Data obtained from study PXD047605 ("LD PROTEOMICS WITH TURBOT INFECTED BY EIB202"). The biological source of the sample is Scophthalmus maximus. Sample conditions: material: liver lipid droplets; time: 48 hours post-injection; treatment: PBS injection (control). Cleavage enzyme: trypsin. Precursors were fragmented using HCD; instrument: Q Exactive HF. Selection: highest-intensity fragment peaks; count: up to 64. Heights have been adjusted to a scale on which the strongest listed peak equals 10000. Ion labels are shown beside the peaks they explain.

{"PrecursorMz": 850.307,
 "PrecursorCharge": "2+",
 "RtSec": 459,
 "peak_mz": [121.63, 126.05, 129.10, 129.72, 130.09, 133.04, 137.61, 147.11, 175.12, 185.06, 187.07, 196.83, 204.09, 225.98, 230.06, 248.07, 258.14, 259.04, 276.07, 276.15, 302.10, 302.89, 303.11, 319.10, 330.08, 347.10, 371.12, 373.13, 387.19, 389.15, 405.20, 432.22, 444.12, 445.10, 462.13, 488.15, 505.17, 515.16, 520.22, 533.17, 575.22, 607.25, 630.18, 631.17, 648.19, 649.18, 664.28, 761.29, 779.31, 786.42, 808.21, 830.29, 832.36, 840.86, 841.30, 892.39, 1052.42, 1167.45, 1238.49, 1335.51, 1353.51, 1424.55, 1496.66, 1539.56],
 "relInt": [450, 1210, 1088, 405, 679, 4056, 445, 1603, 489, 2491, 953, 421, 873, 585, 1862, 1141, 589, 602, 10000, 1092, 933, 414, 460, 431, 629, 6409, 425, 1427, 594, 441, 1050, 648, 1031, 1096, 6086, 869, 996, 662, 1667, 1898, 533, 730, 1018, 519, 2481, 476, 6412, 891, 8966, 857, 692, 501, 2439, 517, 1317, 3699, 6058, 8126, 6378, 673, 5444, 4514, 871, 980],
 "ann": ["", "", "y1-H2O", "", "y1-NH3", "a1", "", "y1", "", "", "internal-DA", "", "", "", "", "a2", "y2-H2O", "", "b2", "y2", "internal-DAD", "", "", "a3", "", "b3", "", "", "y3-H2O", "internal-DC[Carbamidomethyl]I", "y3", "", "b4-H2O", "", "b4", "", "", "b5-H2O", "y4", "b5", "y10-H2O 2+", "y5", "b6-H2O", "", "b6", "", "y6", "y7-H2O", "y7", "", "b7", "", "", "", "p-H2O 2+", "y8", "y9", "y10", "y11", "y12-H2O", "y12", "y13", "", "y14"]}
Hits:
* C[Carbamidomethyl]DADADC[Carbamidomethyl]IDGSDEEK (99%)
Mods: carbamidomethylation on C1 and carbamidomethylation on C7
Calculated mass: 1698.5985 Da
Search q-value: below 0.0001
From protein: EGF-like domain-containing protein (F2P81_012802, A0A6A4SVH6)
Protein positions: 1933-1947
Taxon: Scophthalmus maximus
Observed mass: 1698.599 Da
Residues whose order the peaks leave open: none